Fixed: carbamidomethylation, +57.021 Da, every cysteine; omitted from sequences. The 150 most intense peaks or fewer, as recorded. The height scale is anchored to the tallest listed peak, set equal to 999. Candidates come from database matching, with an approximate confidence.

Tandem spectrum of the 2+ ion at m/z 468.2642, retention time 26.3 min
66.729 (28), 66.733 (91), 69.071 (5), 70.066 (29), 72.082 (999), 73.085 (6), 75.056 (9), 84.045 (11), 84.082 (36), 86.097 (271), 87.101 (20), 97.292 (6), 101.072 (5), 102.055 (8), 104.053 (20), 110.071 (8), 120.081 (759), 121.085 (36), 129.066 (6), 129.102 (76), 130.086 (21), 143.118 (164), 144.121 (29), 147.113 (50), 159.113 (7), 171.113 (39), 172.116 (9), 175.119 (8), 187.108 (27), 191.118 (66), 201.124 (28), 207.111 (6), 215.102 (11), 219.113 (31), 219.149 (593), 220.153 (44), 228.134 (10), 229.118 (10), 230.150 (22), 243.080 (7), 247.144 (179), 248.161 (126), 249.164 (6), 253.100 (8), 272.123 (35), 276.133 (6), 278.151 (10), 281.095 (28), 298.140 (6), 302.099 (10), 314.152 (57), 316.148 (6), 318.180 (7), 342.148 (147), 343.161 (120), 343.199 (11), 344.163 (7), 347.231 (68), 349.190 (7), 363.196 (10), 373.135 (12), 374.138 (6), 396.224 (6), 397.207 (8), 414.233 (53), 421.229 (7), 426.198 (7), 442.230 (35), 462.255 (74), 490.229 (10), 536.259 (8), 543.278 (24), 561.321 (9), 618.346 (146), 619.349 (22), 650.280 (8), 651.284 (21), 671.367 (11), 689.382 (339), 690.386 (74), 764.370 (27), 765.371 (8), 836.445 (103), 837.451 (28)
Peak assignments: 72.082 -> V immonium, 73.085 -> V immonium iso1, 84.082 -> K-17 immonium, 101.072 -> int AG-28, 120.081 -> F immonium, 121.085 -> F immonium iso1, 129.066 -> int AG, 129.102 -> y1-18, 130.086 -> y1-17, 147.113 -> y1, 187.108 -> int VD-28, 191.118 -> int FA-28, 201.124 -> int VT, 215.102 -> int VD, 219.113 -> int FA, 219.149 -> a2, 220.153 -> a2 iso1, 228.134 -> int AGV, 230.150 -> y2-18, 247.144 -> b2, 248.161 -> y2, 249.164 -> y2 iso1, 272.123 -> int GVD, 276.133 -> int FAG, 298.140 -> int DVT-18, 316.148 -> int DVT, 318.180 -> b3, 343.161 -> int AGVD, 344.163 -> int AGVD iso1, 347.231 -> y3, 462.255 -> y4, 561.321 -> y5, 618.346 -> y6, 619.349 -> y6 iso1, 671.367 -> y7-18, 689.382 -> y7, 690.386 -> y7 iso1, 836.445 -> y8, 837.451 -> y8 iso1
Peptide matches:
#1 VFAGVDVTK	99%
Mods: none
Calculated monoisotopic mass: 934.5124 Da
Precursor error: +1.6 ppm
Share of listed intensity explained: 76%
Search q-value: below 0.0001
Source protein: Succinate dehydrogenase flavoprotein subunit (CCNA_03642, A0A0H3CCQ9)

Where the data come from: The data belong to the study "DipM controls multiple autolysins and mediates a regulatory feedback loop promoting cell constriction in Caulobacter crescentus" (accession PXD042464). The sample was obtained from Caulobacter vibrioides. Enzyme used for proteolysis: trypsin. Measured on Q Exactive Plus (HCD).